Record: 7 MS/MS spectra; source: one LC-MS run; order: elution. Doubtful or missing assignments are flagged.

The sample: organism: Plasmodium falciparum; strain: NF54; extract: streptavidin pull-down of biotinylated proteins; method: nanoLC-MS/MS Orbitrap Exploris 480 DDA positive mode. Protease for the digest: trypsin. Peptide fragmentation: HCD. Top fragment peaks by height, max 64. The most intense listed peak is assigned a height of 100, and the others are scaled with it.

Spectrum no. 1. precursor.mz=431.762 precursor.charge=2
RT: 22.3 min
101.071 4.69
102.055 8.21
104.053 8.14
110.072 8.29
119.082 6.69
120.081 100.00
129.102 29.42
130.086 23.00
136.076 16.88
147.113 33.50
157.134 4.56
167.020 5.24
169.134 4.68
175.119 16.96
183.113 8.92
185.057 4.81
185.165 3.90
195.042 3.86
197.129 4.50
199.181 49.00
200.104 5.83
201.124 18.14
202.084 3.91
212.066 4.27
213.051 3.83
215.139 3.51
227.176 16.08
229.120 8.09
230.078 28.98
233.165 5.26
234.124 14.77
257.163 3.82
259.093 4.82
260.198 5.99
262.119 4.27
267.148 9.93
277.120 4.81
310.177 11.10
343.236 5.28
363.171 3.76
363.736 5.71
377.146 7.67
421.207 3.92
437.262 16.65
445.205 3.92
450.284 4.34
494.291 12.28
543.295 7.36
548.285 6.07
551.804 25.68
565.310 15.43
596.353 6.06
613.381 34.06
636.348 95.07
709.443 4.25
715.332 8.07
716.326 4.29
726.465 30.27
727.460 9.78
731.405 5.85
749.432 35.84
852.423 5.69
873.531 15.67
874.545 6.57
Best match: none found

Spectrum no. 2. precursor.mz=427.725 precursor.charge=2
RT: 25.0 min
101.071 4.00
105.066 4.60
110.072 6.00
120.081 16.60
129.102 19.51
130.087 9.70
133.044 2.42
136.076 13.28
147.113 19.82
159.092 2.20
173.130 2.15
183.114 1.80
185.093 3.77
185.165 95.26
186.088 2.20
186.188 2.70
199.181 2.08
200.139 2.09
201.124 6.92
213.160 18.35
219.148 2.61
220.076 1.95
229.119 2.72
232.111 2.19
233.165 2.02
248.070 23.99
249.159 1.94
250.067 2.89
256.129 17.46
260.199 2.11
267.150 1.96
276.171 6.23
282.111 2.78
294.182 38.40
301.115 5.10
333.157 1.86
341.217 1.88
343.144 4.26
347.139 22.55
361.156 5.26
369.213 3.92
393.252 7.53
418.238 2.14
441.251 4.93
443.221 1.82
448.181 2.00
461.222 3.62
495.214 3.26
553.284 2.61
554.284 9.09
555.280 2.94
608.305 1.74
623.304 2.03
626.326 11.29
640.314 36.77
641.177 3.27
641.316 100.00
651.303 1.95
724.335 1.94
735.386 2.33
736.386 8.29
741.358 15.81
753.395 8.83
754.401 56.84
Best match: IDGQFFK
Posterior probability: 80%
Ions assigned:
101.071 4.00 immonium Q
105.066 4.60 ?
110.072 6.00 ?
120.081 16.60 immonium F
129.102 19.51 y1-H2O
130.087 9.70 y1-NH3
133.044 2.42 ?
136.076 13.28 ?
147.113 19.82 y1
159.092 2.20 ?
173.130 2.15 ?
183.114 1.80 ?
185.093 3.77 ?
185.165 95.26 ?
186.088 2.20 ?
186.188 2.70 ?
199.181 2.08 ?
200.139 2.09 ?
201.124 6.92 a2
213.160 18.35 ?
219.148 2.61 ?
220.076 1.95 ?
229.119 2.72 b2
232.111 2.19 ?
233.165 2.02 ?
248.070 23.99 ?
249.159 1.94 ?
250.067 2.89 ?
256.129 17.46 ?
260.199 2.11 ?
267.150 1.96 ?
276.171 6.23 y2-H2O
282.111 2.78 ?
294.182 38.40 y2
301.115 5.10 ?
333.157 1.86 ?
341.217 1.88 ?
343.144 4.26 ?
347.139 22.55 ?
361.156 5.26 ?
369.213 3.92 ?
393.252 7.53 ?
418.238 2.14 ?
441.251 4.93 y3
443.221 1.82 ?
448.181 2.00 ?
461.222 3.62 ?
495.214 3.26 ?
553.284 2.61 ?
554.284 9.09 ?
555.280 2.94 ?
608.305 1.74 ?
623.304 2.03 ?
626.326 11.29 y5
640.314 36.77 ?
641.177 3.27 ?
641.316 100.00 ?
651.303 1.95 ?
724.335 1.94 y6-NH3
735.386 2.33 ?
736.386 8.29 ?
741.358 15.81 y6
753.395 8.83 ?
754.401 56.84 ?

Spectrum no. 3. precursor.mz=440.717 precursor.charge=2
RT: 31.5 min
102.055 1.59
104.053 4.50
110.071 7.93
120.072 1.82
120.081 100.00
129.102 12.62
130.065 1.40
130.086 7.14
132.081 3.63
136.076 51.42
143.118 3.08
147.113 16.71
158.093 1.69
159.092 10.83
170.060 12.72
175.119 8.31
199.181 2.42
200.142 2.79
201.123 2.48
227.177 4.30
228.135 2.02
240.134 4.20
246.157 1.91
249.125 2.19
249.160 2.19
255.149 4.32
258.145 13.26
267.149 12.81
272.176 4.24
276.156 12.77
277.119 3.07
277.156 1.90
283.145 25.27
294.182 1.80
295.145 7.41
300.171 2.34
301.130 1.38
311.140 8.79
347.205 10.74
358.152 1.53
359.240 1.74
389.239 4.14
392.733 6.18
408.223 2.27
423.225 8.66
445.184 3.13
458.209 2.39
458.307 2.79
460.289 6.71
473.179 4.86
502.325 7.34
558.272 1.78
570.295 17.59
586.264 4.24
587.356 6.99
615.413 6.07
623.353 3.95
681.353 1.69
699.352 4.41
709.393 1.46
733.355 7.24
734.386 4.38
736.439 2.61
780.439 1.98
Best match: unknown

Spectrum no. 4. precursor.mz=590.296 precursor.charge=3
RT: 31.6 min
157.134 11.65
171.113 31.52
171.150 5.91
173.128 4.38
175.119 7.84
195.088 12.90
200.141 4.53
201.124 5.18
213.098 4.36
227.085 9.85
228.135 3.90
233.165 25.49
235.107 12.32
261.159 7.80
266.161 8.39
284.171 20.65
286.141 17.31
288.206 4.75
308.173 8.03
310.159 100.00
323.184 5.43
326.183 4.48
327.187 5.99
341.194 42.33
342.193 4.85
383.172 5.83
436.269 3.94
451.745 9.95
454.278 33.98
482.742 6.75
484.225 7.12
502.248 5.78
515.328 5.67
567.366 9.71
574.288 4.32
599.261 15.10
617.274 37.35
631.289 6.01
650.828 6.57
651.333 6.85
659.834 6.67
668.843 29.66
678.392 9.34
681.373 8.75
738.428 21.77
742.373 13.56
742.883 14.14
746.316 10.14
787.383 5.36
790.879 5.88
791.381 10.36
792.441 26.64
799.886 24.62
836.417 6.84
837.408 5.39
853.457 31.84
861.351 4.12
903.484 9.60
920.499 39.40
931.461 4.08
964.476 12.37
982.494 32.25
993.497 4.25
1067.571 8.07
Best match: no peptide assigned
Some peaks fit a peptide that may have been co-isolated: LFQNYNLLR/2 at m/z 590.83, with y1 175.12, b2 261.16, y2 288.21, y4 515.33, y5 678.39, y6 792.44, y7 920.50, y8 1067.57

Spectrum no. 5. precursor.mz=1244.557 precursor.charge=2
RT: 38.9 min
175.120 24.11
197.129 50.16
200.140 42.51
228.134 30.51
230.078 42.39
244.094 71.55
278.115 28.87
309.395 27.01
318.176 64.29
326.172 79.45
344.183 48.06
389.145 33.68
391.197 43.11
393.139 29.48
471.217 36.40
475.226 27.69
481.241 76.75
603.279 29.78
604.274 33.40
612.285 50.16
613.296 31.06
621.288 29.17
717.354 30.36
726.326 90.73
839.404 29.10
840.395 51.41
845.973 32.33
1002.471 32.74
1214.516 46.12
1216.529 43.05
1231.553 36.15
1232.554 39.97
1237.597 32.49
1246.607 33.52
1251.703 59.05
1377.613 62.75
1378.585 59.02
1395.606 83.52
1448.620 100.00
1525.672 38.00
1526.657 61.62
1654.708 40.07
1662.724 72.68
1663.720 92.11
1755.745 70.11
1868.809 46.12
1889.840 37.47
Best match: ITEYNLTQMYNDYINMYGNK
Posterior probability: 90%
Order taken from the database: I1-E3, Y4-N5, L6-Q8, M9-Y10, N11-D12, G18-K20
Ions assigned:
175.120 24.11 ?
197.129 50.16 b2-H2O
200.140 42.51 ?
228.134 30.51 ?
230.078 42.39 ?
244.094 71.55 ?
278.115 28.87 ?
309.395 27.01 ?
318.176 64.29 y3
326.172 79.45 b3-H2O
344.183 48.06 b3
389.145 33.68 ?
391.197 43.11 internal YNL
393.139 29.48 internal YND
471.217 36.40 ?
475.226 27.69 ?
481.241 76.75 y4
603.279 29.78 b5-H2O
604.274 33.40 ?
612.285 50.16 y5
613.296 31.06 ?
621.288 29.17 b5
717.354 30.36 b6-NH3
726.326 90.73 y6
839.404 29.10 y7
840.395 51.41 ?
845.973 32.33 ?
1002.471 32.74 y8
1214.516 46.12 y10-NH3
1216.529 43.05 ?
1231.553 36.15 y10
1232.554 39.97 y10 isotope
1237.597 32.49 ?
1246.607 33.52 ?
1251.703 59.05 ?
1377.613 62.75 ?
1378.585 59.02 ?
1395.606 83.52 ?
1448.620 100.00 ?
1525.672 38.00 y12
1526.657 61.62 ?
1654.708 40.07 ?
1662.724 72.68 ?
1663.720 92.11 ?
1755.745 70.11 ?
1868.809 46.12 ?
1889.840 37.47 ?

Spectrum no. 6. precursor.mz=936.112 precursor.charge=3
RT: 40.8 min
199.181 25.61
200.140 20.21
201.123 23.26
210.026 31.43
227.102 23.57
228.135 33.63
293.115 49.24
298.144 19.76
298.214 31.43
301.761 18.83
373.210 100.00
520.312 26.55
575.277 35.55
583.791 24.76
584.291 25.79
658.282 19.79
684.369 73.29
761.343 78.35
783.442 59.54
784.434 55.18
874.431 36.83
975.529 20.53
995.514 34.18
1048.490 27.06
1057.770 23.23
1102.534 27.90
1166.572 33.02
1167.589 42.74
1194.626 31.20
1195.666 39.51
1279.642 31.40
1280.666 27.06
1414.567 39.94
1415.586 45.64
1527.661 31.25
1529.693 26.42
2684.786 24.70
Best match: not identified

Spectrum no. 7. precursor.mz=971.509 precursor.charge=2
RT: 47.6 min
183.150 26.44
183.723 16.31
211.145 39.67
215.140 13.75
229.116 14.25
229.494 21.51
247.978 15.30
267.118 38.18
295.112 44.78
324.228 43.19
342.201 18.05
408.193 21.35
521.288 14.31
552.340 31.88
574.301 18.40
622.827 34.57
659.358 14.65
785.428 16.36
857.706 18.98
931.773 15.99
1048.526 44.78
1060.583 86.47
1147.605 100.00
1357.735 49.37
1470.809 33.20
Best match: YMLLDFVPLTTC(+57.02)LVEK
Posterior probability: 65%
Ions assigned:
183.150 26.44 ?
183.723 16.31 ?
211.145 39.67 ?
215.140 13.75 ?
229.116 14.25 ?
229.494 21.51 ?
247.978 15.30 ?
267.118 38.18 a2
295.112 44.78 b2
324.228 43.19 ?
342.201 18.05 internal LLD
408.193 21.35 b3
521.288 14.31 b4
552.340 31.88 ?
574.301 18.40 ?
622.827 34.57 ?
659.358 14.65 ?
785.428 16.36 ?
857.706 18.98 ?
931.773 15.99 ?
1048.526 44.78 ?
1060.583 86.47 y9
1147.605 100.00 ?
1357.735 49.37 ?
1470.809 33.20 ?